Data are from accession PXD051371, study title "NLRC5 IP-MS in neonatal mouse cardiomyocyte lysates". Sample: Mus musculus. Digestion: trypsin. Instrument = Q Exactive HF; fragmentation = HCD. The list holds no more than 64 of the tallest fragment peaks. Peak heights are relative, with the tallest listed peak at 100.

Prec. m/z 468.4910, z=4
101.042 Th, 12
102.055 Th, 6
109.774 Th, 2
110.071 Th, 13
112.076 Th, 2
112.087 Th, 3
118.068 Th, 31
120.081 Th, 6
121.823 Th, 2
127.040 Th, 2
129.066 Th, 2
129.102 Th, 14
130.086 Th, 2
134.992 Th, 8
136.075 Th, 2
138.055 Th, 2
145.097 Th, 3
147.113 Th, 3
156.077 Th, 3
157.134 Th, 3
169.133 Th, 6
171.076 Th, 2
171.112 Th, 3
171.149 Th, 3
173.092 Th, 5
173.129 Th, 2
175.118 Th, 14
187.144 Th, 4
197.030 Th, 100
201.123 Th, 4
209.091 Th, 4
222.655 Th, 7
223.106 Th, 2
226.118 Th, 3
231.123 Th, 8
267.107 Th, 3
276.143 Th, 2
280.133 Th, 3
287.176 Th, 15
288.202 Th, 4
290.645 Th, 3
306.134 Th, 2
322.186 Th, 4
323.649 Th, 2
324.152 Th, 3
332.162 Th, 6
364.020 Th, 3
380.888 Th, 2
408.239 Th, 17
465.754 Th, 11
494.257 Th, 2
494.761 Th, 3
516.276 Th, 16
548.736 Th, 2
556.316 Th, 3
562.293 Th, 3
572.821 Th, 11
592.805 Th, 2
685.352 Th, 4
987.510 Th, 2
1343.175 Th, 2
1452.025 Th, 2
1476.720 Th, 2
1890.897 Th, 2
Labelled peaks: y1 175.118; y2 288.202; y3²⁺ 222.655; y4²⁺ 287.176; y6²⁺ 408.239; y7²⁺ 465.754; y8²⁺ 516.276; y9²⁺ 572.821; b5²⁺ 290.645; y4-NH3 556.316; b2-NH3 226.118; int(AM[Oxidation]I) 332.162; imm(E) 102.055; imm(H) 110.071; imm(R-NH3) 112.087
Top candidate: NKHEAM[Oxidation]ITDLEERLR
Certainty: confident
Elemental formula: C77H131N25O27S | Calculated mass: 1869.9367 Da | Error: -1.0 ppm | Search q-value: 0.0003 | Residues the ladder does not order: N1-A5, L10-E11